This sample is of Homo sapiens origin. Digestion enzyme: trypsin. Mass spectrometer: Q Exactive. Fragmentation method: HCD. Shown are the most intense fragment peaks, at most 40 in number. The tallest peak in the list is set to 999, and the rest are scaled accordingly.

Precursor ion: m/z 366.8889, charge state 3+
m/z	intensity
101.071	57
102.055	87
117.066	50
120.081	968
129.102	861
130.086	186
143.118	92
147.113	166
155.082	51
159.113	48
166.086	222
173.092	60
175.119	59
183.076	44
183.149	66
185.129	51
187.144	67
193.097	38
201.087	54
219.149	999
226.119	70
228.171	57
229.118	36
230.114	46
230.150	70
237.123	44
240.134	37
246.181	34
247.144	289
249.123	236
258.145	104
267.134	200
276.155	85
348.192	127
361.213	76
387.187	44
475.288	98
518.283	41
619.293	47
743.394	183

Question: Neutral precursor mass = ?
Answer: Result 1097.645 Da; calc: (m/z − 1.00728) × 3.

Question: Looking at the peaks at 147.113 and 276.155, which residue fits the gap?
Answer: Subtraction gives 129.042, which matches the residue mass of glutamate (E) (129.043).

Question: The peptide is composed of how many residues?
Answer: 9 residues in total.

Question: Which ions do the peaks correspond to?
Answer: [(147.11, "y1"), (276.16, "y2"), (518.28, "y4"), (743.39, "y6"), (228.17, "b2"), (129.10, "y1-H2O"), (130.09, "y1-NH3"), (258.15, "y2-H2O"), (387.19, "y3-H2O"), (361.21, "precursor-NH3+++"), (101.07, "imm(Q)"), (102.06, "imm(E)")]

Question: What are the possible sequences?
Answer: KVKPQLEEK [99%]